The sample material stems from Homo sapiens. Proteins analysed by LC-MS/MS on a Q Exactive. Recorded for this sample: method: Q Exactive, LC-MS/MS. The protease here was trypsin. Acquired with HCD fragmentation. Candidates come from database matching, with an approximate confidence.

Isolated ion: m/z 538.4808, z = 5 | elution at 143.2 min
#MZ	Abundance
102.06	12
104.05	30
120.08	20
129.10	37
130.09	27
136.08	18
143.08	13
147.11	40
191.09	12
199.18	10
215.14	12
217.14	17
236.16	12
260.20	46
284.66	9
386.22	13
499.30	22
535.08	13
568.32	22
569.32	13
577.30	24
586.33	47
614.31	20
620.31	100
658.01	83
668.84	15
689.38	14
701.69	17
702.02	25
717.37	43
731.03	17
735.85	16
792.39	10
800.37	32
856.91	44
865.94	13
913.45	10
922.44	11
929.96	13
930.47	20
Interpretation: QRTLSMIEEEIRAAQEREEELK
Est. probability: 0.90
Other candidates: none found
PTMs: none; Chemical formula: C111H190N34O41S; Calculated mass: 2687.3548 Da; Precursor mass error: +4.7 ppm; Bonds covered: 8 of 21; Order taken from the database: Q1-T3, E9-E20
Fragment annotation: {"y1 +K": 147.11, "y2 +L": 260.20, "y14^3": 577.30, "y15^2 +E": 929.96, "y15^3": 620.31, "y16^3 +I": 658.01, "y17^3 +M": 701.69, "b3 +QRT": 386.22, "b4 +L": 499.30, "b5 +S": 586.33, "b6 +M": 717.37, "y1-H2O": 129.10, "y1-NH3": 130.09, "b5-H2O": 568.32, "b5-H2O^2": 284.66, "a6": 689.38, "parent-NH3^5": 535.08, "internal AA": 143.08, "internal TL": 215.14, "imm. E": 102.06, "imm. M": 104.05, "y17^3+i": 702.02, "y15^2+i": 930.47}